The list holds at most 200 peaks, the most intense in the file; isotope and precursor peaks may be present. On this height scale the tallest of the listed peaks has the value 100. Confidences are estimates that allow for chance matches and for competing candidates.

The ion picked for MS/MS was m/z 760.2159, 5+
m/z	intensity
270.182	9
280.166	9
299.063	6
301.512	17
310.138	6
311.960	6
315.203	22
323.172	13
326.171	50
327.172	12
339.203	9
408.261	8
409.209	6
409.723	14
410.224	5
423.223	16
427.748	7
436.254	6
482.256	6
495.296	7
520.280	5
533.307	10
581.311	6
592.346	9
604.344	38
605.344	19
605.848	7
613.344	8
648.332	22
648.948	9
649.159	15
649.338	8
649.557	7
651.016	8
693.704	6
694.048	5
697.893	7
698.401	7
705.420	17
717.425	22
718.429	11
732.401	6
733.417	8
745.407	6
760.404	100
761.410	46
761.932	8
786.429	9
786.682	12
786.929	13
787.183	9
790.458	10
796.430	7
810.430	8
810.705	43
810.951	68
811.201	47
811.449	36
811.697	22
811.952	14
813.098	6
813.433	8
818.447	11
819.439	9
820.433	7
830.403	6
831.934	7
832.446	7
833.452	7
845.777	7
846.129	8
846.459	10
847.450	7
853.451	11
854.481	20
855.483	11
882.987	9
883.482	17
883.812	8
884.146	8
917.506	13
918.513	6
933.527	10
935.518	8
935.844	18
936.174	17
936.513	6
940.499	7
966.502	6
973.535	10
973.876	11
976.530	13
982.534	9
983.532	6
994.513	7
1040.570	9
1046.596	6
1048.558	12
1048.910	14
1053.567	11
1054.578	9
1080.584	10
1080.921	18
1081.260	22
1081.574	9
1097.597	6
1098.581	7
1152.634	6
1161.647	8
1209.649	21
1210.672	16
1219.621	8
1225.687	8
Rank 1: TMPDLPPQIGVLVELDKADADLAK[Carbamidomethyl]GVAQHIAAFAPK (prob. 70%)
Measured neutral mass: 3796.043 Da
Annotated peaks: internal PDL 326.171 | y6 604.344 | y31³⁺ iso2 1081.260 | y7 717.425 | y3 315.203 | internal PDLPPQ 648.332 | y23-H2O²⁺ 1209.649 | y8 854.481 | y6 iso1 605.344 | y27³⁺ iso1 935.844 | y31³⁺ iso1 1080.921 | y25³⁺ 883.482 | y27³⁺ iso2 936.174 | internal PDLP 423.223 | internal PPQ 323.172 | internal PDL iso1 327.172 | y10 1053.567 | y8 iso1 855.483 | y7 iso1 718.429 | y5 533.307 | y31³⁺ 1080.584 | internal IGV 270.182 | y10 iso1 1054.578 | internal PPQIGV 592.346 | y9 982.534 | internal PQI 339.203 | y17²⁺ 882.987 | y27³⁺ 935.518 | y14²⁺ 733.417 | y19³⁺ 651.016 | internal PDLPPQ iso1 649.338 | y25³⁺ iso1 883.812 | y25³⁺ iso2 884.146 | y18²⁺ 940.499 | y13²⁺ iso1 698.401 | y24³⁺ 845.777 | y8²⁺ 427.748 | y13²⁺ 697.893 | y20³⁺ 693.704 | y11 1152.634 | y27³⁺ iso3 936.513 | y9 iso1 983.532 | internal LPPQ 436.254 | y21²⁺ 1097.597

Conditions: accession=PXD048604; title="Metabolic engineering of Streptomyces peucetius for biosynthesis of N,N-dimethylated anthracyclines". The sample material stems from Streptomyces peucetius subsp. caesius. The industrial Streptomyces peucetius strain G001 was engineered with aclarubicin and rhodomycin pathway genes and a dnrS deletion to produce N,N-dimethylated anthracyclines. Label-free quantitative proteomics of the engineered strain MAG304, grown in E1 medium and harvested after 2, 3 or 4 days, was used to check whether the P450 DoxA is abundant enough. The protease used was trypsin. Note that the data were acquired on Q Exactive HF with HCD fragmentation.